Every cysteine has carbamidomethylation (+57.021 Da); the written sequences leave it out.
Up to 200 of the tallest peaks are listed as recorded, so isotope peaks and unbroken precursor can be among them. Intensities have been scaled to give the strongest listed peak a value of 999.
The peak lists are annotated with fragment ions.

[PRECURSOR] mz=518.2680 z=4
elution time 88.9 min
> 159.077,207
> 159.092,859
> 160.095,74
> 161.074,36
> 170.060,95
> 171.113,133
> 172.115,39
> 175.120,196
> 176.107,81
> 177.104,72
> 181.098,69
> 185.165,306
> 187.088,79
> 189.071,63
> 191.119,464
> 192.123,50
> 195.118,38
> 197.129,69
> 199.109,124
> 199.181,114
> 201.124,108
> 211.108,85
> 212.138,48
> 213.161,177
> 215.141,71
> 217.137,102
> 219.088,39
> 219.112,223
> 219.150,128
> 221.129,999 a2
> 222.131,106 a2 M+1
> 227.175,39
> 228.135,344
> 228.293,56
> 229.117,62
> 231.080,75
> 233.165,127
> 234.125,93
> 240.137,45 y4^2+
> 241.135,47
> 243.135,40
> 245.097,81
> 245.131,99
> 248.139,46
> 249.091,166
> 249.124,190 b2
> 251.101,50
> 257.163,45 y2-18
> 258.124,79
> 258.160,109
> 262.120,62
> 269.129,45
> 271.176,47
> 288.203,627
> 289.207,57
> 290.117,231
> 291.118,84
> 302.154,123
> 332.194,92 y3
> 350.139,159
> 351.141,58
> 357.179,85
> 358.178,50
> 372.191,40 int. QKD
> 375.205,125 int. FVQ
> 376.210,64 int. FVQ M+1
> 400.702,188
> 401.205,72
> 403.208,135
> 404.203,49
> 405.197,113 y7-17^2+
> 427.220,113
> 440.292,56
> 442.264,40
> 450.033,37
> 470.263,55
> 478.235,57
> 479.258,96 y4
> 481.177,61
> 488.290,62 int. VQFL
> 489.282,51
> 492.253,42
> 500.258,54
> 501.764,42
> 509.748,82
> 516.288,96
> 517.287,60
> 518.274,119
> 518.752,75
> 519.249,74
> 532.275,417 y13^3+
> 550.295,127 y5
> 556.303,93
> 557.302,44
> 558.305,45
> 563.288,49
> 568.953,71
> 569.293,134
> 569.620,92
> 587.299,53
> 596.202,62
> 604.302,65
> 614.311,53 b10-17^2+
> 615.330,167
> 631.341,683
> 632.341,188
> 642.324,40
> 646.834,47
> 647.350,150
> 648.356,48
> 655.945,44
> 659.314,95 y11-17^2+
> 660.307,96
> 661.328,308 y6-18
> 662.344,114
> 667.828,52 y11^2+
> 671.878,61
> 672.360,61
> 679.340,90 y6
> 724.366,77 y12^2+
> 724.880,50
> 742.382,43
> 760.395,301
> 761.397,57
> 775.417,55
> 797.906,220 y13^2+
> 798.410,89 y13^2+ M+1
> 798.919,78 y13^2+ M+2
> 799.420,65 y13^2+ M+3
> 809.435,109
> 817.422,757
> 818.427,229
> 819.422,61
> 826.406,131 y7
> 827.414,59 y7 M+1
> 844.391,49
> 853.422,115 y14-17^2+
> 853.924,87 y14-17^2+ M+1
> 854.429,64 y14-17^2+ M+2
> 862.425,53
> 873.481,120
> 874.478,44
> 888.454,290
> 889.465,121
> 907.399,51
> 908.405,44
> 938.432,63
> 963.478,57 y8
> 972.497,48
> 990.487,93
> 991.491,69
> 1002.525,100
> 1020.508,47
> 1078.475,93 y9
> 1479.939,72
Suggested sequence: TFVQFLQKDHFEAFGQK
Match confidence: 99%
Elemental formula: C98H140N24O26; Calculated monoisotopic mass: 2069.0371 Da; Intensity explained: 23%; Bond coverage: 11 of 16; Neutral mass: 2069.043 Da

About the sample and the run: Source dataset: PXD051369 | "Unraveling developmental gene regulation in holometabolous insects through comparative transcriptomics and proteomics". The origin of the sample is Bombyx mori. Recorded for this sample: material: whole animal; time: pupa, day 3 post-pupation; stage: pupa. The proteins had been digested by trypsin. The measurements used Orbitrap Exploris 480 as the mass spectrometer and HCD for fragmentation.